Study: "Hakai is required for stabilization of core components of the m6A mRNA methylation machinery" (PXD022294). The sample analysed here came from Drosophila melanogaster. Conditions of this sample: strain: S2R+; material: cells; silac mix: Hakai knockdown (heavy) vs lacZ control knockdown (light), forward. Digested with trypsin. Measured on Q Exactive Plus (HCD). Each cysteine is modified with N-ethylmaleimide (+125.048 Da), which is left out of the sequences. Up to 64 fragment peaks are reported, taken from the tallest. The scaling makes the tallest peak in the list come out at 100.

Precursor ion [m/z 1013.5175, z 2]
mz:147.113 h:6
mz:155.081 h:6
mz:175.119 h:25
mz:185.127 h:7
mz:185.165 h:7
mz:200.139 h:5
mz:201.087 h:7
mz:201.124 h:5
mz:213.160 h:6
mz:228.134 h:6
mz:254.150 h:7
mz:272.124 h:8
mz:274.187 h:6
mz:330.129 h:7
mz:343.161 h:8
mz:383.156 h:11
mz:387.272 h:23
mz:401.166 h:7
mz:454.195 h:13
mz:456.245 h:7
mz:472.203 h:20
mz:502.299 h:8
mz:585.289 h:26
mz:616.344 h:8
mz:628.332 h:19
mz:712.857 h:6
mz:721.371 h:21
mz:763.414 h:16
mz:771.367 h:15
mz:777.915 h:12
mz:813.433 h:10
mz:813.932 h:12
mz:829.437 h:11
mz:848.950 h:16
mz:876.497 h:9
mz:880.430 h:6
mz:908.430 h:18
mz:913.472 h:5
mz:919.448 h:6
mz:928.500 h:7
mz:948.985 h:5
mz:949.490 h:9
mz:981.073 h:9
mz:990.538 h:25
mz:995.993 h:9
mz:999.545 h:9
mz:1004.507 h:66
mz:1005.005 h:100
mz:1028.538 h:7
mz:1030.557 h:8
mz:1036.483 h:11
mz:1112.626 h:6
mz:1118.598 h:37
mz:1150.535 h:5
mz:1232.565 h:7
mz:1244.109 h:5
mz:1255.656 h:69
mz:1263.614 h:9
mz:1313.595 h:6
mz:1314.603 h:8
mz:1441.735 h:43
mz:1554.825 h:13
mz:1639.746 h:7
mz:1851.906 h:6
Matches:
1. EAEAALWHQNLFNDLVR (almost certain, 99%)
Modifications: none
Calculated monoisotopic mass: 2025.0068 Da
Share of listed intensity explained: 86%
Protein's organism: Drosophila melanogaster
Precursor neutral mass: 2025.020 Da
Labelled peaks:
1005.005  precursor-NH3^2+
1255.656  y10
1004.507  precursor-H2O^2+
1441.735  y11
1118.598  y9
585.289  b6
175.119  y1
990.538  y8
387.272  y3
721.371  y11^2+
472.203  b5
628.332  y10^2+
908.430  b8
848.950  y14^2+
763.414  y6
771.367  b7
454.195  b5-H2O
1554.825  y12
813.932  y13^2+ iso1
777.915  y12^2+
1036.483  b9
383.156  b4-H2O
813.433  y13^2+
876.497  y7
949.490  y16^2+ iso1
1263.614  b11
616.344  y5
272.124  internal AEA
343.161  internal NDL
502.299  y4
185.127  internal AL
401.166  b4
1639.746  b14
201.087  b2
185.165  internal LV-CO
330.129  b3
228.134  internal NL
712.857  y11-NH3^2+
1851.906  b16
274.187  y2
880.430  a8
213.160  internal LV
948.985  y16^2+
1150.535  b10
200.139  internal NL-CO
913.472  y15^2+